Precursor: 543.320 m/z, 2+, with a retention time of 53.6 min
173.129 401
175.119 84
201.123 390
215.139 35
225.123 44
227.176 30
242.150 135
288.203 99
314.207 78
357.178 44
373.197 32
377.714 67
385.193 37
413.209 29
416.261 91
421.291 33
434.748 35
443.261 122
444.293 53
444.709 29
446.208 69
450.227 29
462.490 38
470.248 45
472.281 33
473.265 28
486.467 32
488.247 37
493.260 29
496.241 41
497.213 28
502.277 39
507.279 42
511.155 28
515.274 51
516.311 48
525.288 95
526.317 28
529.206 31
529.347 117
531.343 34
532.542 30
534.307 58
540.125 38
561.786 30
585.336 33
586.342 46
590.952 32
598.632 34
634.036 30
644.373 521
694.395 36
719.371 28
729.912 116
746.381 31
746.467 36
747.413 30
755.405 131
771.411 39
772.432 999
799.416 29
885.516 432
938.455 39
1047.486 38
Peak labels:
- 175.119: y(1)
- 288.203: y(2)
- 416.261: y(3)
- 529.347: y(4)
- 644.373: y(5)
- 772.432: y(6)
- 885.516: y(7)
- 443.261: y(7) 2+
- 201.123: b(2)
- 314.207: b(3)
- 755.405: y(6)-NH3
- 377.714: y(6)-H2O 2+
- 434.748: y(7)-NH3 2+
- 173.129: a(2)
- 227.176: int. LI
- 242.150: int. IQ
- 357.178: int. IQD
Top hit: SLIQDIQLR
Posterior probability: 0.99
Molecular formula: C47H84N14O15
Theoretical neutral mass: 1084.6241 Da
Intensity explained: 67%
Organism: Toxoplasma gondii
Measured neutral mass: 1084.625 Da

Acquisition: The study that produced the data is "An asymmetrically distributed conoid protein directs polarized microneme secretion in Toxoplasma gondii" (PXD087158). Species: Toxoplasma gondii ME49. Conditions of this sample: extract: streptavidin enrichment of biotinylated proteins, in-gel tryptic digest. Digest: trypsin.